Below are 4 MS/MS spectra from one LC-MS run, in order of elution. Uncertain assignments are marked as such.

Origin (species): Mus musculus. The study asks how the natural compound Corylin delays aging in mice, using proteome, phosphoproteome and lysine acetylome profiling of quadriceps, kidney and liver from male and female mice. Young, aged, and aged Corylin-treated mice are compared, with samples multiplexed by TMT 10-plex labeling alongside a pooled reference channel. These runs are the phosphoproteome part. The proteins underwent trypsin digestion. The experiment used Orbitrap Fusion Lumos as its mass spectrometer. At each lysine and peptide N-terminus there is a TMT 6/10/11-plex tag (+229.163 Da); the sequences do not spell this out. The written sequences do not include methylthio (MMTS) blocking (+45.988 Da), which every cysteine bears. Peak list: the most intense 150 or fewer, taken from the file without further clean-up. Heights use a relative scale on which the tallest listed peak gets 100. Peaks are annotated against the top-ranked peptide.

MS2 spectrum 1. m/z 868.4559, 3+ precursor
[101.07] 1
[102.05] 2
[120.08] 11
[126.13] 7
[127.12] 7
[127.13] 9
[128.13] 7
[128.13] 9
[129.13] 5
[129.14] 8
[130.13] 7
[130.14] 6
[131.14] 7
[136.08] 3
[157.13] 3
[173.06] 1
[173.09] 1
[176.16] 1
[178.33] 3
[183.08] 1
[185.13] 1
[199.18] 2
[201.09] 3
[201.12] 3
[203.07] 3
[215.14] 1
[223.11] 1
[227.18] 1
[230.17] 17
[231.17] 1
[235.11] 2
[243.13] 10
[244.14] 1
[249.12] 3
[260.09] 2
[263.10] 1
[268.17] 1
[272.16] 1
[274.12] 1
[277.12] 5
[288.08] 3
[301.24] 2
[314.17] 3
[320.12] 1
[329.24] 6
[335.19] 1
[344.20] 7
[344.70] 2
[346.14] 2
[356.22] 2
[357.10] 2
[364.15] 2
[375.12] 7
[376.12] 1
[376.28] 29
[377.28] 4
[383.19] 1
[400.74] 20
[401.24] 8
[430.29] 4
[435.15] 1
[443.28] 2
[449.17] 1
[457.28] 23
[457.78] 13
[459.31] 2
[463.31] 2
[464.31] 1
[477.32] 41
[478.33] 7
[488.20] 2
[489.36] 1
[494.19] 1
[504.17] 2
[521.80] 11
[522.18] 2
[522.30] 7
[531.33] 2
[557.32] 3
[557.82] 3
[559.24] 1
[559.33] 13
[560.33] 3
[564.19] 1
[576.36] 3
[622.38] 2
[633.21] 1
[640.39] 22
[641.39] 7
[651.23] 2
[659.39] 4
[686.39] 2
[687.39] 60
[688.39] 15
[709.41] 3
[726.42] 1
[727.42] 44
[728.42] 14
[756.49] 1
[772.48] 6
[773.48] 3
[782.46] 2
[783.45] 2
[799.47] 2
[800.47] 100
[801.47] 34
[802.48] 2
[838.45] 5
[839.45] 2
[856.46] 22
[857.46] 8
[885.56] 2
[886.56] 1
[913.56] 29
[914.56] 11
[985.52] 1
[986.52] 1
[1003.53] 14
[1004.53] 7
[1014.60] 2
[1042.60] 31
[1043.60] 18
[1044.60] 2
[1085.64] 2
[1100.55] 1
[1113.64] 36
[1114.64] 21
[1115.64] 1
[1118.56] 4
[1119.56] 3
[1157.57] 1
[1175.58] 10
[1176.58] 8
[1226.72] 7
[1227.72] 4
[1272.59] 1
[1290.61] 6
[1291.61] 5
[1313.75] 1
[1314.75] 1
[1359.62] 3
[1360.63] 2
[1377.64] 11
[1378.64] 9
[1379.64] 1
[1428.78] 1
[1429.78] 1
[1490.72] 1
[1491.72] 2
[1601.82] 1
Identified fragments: b5 800.47; b4 687.39; y4 727.42; y2 477.32; b8 1113.64; b5 iso1 801.47; b7 1042.60; y1 376.28; b6 913.56; y3 640.39; y5 856.46; b8 iso1 1114.64; b7 iso1 1043.60; tag ion 230.17; b4 iso1 688.39; y6 1003.53; y4 iso1 728.42; b3 559.33; y10 1377.64; b6 iso1 914.56; imm. F 120.08; internal-IE 243.13; y8 1175.58; y10 iso1 1378.64; tag reporter 127.13; tag reporter 128.13; y5 iso1 857.46; tag reporter 129.14; y8 iso1 1176.58; tag reporter 126.13; y6 iso1 1004.53; y2 iso1 478.33; b9 1226.72; tag reporter 127.12; internal-SN(+0.98)GD 375.12; tag reporter 128.13; tag reporter 130.13; tag reporter 131.14; y3 iso1 641.39; a5 772.48; b1 329.24; tag reporter 130.14; y9 1290.61; y9 iso1 1291.61; tag reporter 129.13; y5-H2O 838.45; internal-FE 277.12; a4 659.39; y7 1118.56; b9 iso1 1227.72; y1 iso1 377.28; b2 430.29; internal-N(+0.98)GD 288.08; internal-SN(+0.98) 203.07; y4-H2O 709.41; internal-EA 201.09; internal-IEA 314.17; internal-FE-CO 249.12; b3 iso1 560.33; internal-IS 201.12; imm. Y 136.08; y7 iso1 1119.56; y10-H2O 1359.62; internal-AI-CO 157.13; a5 iso1 773.48; a6 885.56; internal-SN(+0.98)G 260.09; y2-H2O 459.31; b5-H2O 782.46; a7 1014.60; internal-FES-H2O 346.14; y10-H2O iso1 1360.63; y3-H2O 622.38; imm. E 102.05; a8 1085.64; internal-LI-CO 199.18; a3 531.33; internal-LIE 356.22; b7 iso2 1044.60; internal-DF-CO 235.11; a1 301.24; y5-H2O iso1 839.45; internal-FES 364.15; b5-NH3 783.45; b5 iso2 802.48; y11 iso1 1491.72; b8 iso2 1115.64; y6-H2O 985.52; internal-AIS 272.16; b11 1428.78; internal-LI 227.18; y9-H2O 1272.59; internal-IE-CO 215.14; a6 iso1 886.56; y11 1490.72; y8-H2O 1157.57; y10 iso2 1379.64; tag ion iso1 231.17; internal-EA-H2O 183.08; internal-IE iso1 244.14; internal-GDFE 449.17; internal-DF 263.10; internal-GDF 320.12; b11 iso1 1429.78; y6-H2O iso1 986.52; internal-N(+0.98)GDF 435.15; internal-EA-CO 173.09; b10 iso1 1314.75; imm. Q 101.07; b10 1313.75; y7-H2O 1100.55; internal-SN(+0.98)GD iso1 376.12; internal-AI 185.13; internal-N(+0.98)G 173.06
Matches:
#1 VTEQLIEAISN(+0.98)GDFESYTK (almost certain, 99%)
Molecular formula: C110[13C]8H185N23[15N]2O40 | Neutral mass: 2602.346 Da

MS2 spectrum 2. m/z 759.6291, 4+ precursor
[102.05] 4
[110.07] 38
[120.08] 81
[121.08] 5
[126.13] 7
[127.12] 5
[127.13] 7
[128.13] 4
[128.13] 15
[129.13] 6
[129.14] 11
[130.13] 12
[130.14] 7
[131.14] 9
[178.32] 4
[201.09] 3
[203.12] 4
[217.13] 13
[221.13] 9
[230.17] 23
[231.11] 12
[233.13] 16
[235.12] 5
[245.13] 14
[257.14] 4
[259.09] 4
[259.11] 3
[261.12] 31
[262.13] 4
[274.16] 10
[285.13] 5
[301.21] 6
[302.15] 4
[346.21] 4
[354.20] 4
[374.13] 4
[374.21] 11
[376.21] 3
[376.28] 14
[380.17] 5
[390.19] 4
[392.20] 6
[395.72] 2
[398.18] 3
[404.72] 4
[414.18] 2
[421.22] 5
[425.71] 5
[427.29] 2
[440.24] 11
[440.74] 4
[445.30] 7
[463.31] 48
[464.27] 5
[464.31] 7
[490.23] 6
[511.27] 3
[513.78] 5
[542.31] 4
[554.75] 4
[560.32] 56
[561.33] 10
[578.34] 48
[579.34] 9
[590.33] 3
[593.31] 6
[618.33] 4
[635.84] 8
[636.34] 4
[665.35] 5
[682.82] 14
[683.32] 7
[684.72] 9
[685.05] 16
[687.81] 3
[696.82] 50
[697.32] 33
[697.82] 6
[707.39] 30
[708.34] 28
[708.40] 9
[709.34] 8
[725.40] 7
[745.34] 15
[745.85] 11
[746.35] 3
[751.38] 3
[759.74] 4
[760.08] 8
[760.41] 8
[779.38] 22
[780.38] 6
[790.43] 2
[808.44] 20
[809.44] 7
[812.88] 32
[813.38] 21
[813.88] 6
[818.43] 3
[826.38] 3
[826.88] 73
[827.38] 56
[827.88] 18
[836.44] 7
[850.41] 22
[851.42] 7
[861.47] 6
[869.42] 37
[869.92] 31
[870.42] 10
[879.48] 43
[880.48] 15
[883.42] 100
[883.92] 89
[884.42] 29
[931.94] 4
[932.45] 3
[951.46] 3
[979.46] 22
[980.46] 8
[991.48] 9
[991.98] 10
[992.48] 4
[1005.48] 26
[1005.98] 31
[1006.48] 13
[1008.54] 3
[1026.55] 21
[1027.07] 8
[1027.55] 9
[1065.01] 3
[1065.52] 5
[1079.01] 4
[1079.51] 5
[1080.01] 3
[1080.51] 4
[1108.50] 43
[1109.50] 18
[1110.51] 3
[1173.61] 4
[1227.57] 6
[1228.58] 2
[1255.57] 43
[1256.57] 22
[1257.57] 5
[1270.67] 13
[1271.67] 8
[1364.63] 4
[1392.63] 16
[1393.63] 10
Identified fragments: b13²⁺ 883.42; b13²⁺ iso1 883.92; imm. F 120.08; b12²⁺ 826.88; y3 560.32; b12²⁺ iso1 827.38; b10²⁺ 696.82; y2 463.31; b8 1108.50; y6 879.48; b9 1255.57; imm. H 110.07; b10²⁺ iso1 697.32; internal-PY 261.12; b15²⁺ iso1 1005.98; y4 707.39; b13²⁺ iso2 884.42; b4 708.34; b15²⁺ 1005.48; tag ion 230.17; b9 iso1 1256.57; b6 850.41; b7 979.46; b5 779.38; y7 1026.55; y5 808.44; b8 iso1 1109.50; b12²⁺ iso2 827.88; internal-PY-CO 233.13; b10 1392.63; b11²⁺ 745.34; tag reporter 128.13; y6 iso1 880.48; y1 376.28; internal-PF 245.13; y9 1270.67; b15²⁺ iso2 1006.48; internal-PF-CO 217.13; tag reporter 130.13; tag reporter 129.14; y6²⁺ 440.24; b11²⁺ iso1 745.85; internal-PYI 374.21; y3 iso1 561.33; b10 iso1 1393.63; y7 iso1 1027.55; y4 iso1 708.40; tag reporter 131.14; y9²⁺ 635.84; b7 iso1 980.46; y9 iso1 1271.67; b4 iso1 709.34; b6 iso1 851.42; tag reporter 130.14; y2 iso1 464.31; tag reporter 126.13; y2-H2O 445.30; y5 iso1 809.44; tag reporter 127.13; tag reporter 129.13; b10²⁺ iso2 697.82; internal-PFF 392.20; y6-H2O 861.47; b1 301.21; a9 1227.57; b3 593.31; b5 iso1 780.38; internal-HP 235.12; imm. F iso1 121.08; y7²⁺ 513.78; tag reporter 127.12; b16²⁺ iso1 1079.51; b2 464.27; internal-FH 285.13; b9 iso2 1257.57; y9²⁺ iso1 636.34; a8 1080.51; tag reporter 128.13; y8 1173.61; a10 1364.63; internal-EE 259.09; b14²⁺ 931.94; internal-FH-CO 257.14; y5²⁺ 404.72; y3-H2O 542.31; y4²⁺ 354.20; internal-PYIPF 618.33; imm. E 102.05; b16²⁺ 1079.01; internal-PY iso1 262.13; y6²⁺ iso1 440.74; internal-HPY 398.18; y7-H2O 1008.54; b8 iso2 1110.51; internal-HPYI 511.27; b16²⁺ iso2 1080.01; a7 951.46; b14²⁺ iso1 932.45; a5 751.38; internal-AE 201.09; b11²⁺ iso2 746.35; b10-H2O²⁺ 687.81; y5-H2O²⁺ 395.72; a9 iso1 1228.58; y5-H2O 790.43; internal-EFH 414.18
Matches:
#1 AYEDAAEEFHPYIPFFATFD(-18.01)SK (about even, 60%)
#2 AYEDAAEEFHPYIPFFATFDS(-18.01)K (less likely, 20%)
#3 AYEDAAEEFHPYIPFFAT(-18.01)FDSK (less likely, 10%)
Positional isomers that this scan does not fully resolve.
Neutral mass: 3034.487 Da

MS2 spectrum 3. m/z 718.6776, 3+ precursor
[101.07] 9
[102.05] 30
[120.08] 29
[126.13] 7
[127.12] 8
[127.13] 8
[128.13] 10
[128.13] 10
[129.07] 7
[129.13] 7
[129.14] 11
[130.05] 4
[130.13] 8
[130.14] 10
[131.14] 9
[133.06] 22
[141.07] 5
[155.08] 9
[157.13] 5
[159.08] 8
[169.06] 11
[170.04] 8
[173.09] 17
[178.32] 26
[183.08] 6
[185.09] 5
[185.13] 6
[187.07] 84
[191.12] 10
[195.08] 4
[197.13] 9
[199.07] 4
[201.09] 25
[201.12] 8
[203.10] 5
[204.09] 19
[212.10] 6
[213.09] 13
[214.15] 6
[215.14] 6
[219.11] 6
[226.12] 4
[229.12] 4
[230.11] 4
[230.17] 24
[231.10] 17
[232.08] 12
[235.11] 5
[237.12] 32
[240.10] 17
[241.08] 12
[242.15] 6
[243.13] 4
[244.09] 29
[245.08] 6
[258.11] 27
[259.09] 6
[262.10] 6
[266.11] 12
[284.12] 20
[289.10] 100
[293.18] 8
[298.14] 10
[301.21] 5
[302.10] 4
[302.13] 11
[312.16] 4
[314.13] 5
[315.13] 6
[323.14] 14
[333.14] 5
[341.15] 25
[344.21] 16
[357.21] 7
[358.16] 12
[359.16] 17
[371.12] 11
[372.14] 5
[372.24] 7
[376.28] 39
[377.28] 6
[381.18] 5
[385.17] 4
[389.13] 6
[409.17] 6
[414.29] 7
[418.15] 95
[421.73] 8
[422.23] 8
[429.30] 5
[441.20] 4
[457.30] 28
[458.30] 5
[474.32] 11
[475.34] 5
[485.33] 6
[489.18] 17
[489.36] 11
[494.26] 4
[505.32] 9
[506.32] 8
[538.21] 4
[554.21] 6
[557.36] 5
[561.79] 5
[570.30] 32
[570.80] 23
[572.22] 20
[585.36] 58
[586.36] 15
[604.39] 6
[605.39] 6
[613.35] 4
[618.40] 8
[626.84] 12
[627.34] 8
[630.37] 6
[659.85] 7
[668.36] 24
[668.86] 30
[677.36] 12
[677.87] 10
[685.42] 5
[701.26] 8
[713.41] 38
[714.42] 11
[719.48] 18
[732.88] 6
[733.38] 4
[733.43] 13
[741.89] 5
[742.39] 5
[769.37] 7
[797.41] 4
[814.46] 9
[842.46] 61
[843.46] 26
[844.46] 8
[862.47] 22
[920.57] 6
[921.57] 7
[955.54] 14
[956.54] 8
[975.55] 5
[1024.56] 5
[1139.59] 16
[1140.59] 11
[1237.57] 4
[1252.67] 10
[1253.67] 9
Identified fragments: b5 842.46; b3 585.36; b4 713.41; imm. E 102.05; y3-H2O 244.09; b2 457.30; b5 iso1 843.46; tag ion 230.17; y2 133.06; b1 344.21; b8-H3PO4 1139.59; b3 iso1 586.36; b6 955.54; b8-H3PO4 iso1 1140.59; b4 iso1 714.42; tag reporter 129.14; b9-H3PO4 1252.67; tag reporter 128.13; tag reporter 128.13; tag reporter 130.14; tag reporter 131.14; imm. Q 101.07; a5 814.46; b9-H3PO4 iso1 1253.67; tag reporter 127.13; b6 iso1 956.54; b5 iso2 844.46; tag reporter 130.13; tag reporter 127.12; tag reporter 126.13; tag reporter 129.13; y4-H2O 315.13; y3 262.10; a4 685.42; a3 557.36; a2 429.30; y4 333.14; b2 iso1 458.30; b7-H3PO4 1024.56; b8 1237.57
Matches:
#1 NLQQEIS(+79.97)DLTEQIAEGG (almost certain, 99%)
Molecular formula: C84[13C]4H146N22[15N]O37P | Neutral mass: 2153.011 Da

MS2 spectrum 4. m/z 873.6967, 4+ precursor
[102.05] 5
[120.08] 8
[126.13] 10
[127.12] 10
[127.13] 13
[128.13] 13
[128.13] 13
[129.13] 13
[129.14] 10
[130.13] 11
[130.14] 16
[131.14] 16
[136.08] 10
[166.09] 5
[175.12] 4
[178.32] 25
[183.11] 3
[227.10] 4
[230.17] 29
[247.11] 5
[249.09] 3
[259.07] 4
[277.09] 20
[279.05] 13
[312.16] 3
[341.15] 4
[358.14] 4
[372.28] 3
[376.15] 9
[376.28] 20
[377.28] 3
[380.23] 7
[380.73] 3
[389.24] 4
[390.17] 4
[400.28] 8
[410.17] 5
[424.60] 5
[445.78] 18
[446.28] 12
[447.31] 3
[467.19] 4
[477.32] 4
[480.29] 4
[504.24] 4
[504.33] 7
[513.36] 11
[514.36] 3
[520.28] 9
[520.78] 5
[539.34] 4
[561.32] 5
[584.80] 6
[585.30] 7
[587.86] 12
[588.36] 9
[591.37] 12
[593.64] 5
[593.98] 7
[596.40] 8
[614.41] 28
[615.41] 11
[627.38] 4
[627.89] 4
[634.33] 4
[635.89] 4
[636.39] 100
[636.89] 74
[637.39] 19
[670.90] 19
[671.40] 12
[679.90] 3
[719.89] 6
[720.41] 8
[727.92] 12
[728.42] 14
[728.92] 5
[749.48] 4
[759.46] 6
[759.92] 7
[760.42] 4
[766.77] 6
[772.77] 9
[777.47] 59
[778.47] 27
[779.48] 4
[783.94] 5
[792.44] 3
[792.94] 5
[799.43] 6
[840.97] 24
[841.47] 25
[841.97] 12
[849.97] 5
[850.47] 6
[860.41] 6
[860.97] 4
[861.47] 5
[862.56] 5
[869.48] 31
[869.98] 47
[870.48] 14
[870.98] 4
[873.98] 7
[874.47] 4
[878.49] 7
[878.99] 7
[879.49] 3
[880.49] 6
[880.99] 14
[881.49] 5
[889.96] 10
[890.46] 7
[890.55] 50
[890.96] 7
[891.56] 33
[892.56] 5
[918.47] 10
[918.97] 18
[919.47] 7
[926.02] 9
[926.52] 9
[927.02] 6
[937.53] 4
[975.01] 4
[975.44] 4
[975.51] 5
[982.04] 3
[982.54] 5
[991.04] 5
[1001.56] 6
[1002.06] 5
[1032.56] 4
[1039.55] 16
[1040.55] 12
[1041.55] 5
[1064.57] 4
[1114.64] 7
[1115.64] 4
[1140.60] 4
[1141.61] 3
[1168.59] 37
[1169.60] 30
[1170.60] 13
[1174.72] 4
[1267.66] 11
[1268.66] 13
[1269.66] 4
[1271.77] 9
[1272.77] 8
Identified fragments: y8²⁺ 636.39; y8²⁺ iso1 636.89; b5 777.47; b6 890.55; y13-H3PO4²⁺ iso1 869.98; b8 1168.59; b6 iso1 891.56; y13-H3PO4²⁺ 869.48; b8 iso1 1169.60; tag ion 230.17; b4 614.41; b5 iso1 778.47; y12-H3PO4²⁺ iso1 841.47; y12-H3PO4²⁺ 840.97; y1 376.28; internal-M(+15.99)E 277.09; y9-H3PO4²⁺ 670.90; y8²⁺ iso2 637.39; y13²⁺ iso1 918.97; tag reporter 130.14; b7 1039.55; tag reporter 131.14; y10-H3PO4²⁺ 728.42; y13-H3PO4²⁺ iso2 870.48; internal-CE 279.05; tag reporter 128.13; b8 iso2 1170.60; tag reporter 127.13; tag reporter 129.13; tag reporter 128.13; b9 iso1 1268.66; b7 iso1 1040.55; y12-H3PO4²⁺ iso2 841.97; y7²⁺ 587.86; y9-H3PO4²⁺ iso1 671.40; y4 591.37; tag reporter 130.13; b9 1267.66; b4 iso1 615.41; b3 513.36; y12²⁺ 889.96; tag reporter 129.14; tag reporter 126.13; tag reporter 127.12; imm. Y 136.08; y13²⁺ 918.47; y7²⁺ iso1 588.36; internal-EVM(+15.99) 376.15; y14-H3PO4²⁺ iso1 926.52; y8 1271.77; y14-H3PO4²⁺ 926.02; y5 720.41; b2 400.28; b4-H2O 596.40; y8 iso1 1272.77; y3 504.33; y12²⁺ iso2 890.96; y13²⁺ iso2 919.47; y12³⁺ iso1 593.98; y12²⁺ iso1 890.46; b5-H2O 759.46; y14-H3PO4²⁺ iso2 927.02; y9²⁺ 719.89; y8³⁺ 424.60; y10-H3PO4²⁺ iso1 728.92; b6 iso2 892.56; imm. E 102.05; y12³⁺ 593.64; b7 iso2 1041.55; a6 862.56; internal-VM(+15.99) 247.11; y11-H3PO4²⁺ iso1 792.94; y14²⁺ iso1 975.51; b9 iso2 1269.66; y8-H2O²⁺ 627.38; internal-M(+15.99)EL 390.17; internal-EVM(+15.99)-H2O 358.14; internal-M(+15.99)E-H2O 259.07; internal-PQN(+0.98) 341.15; b5 iso2 779.48; y7 1174.72; a5 749.48; y14²⁺ 975.01; y13-H3PO4²⁺ iso3 870.98; a8 1140.60; y8-H2O²⁺ iso1 627.89; y6²⁺ 539.34; a8 iso1 1141.61; y2 447.31; internal-M(+15.99)E-CO 249.09; a2 372.28; y11-H3PO4²⁺ 792.44; y1 iso1 377.28; b3 iso1 514.36
Matches:
#1 GLLTYICEVM(+15.99)ELGPQN(+0.98)S(+79.97)PPKESGAK (about even, 55%)
#2 GLLTYICEVM(+15.99)ELGPQ(+0.98)NS(+79.97)PPKESGAK (less likely, 35%)
Neutral mass: 3490.758 Da